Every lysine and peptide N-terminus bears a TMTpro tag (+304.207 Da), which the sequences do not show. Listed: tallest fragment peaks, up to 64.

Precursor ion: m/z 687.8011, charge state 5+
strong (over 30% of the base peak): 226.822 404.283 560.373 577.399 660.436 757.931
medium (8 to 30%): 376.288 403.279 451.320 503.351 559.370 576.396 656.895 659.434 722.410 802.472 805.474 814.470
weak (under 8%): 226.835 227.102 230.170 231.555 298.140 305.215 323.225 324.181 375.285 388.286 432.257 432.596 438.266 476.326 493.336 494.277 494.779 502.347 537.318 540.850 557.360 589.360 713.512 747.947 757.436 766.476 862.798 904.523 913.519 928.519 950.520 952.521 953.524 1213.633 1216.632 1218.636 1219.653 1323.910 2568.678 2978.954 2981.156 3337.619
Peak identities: 451.320 -> y1 +K, 557.360 -> y4²⁺ +ETK, 805.474 -> y9²⁺, 537.318 -> y9³⁺, 904.523 -> y11²⁺ +PT, 476.326 -> b3²⁺ +TKL, 540.850 -> b4²⁺ +E, 656.895 -> b6²⁺ +MT, 722.410 -> b7²⁺ +M, 757.931 -> b8²⁺ +A, 814.470 -> b9²⁺ +L, 913.519 -> b11²⁺ +PT, 747.947 -> y8-H2O²⁺, 953.524 -> b12-NH3²⁺, 298.140 -> int PEA, 305.215 -> cleaved tag
Plausible peptides: {"TKLEMTMALPTPEAAQETKK": "99%"}
Modified residues: only the fixed ones | Chemical formula: C127[13C]28H264N28[15N]8O44S2 | Calculated monoisotopic mass: 3433.9671 Da | Precursor error: +0.6 ppm | Matched intensity: 22% | Protein's organism: Bdellovibrio bacteriovorus | Residues whose order the peaks leave open: T1-L3, M5-T6, P10-T11, P12-Q16, E17-K19

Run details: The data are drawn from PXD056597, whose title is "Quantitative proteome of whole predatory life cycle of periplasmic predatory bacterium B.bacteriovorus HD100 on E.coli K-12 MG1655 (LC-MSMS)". Taxon: Bdellovibrio bacteriovorus HD100. Experimental condition: strain: HD100 and K-12 MG1655; material: cell pellet; genotype: wild type; medium: Ca/HEPES buffer. Digestion enzyme: trypsin. Acquisition was done on Orbitrap Fusion Lumos.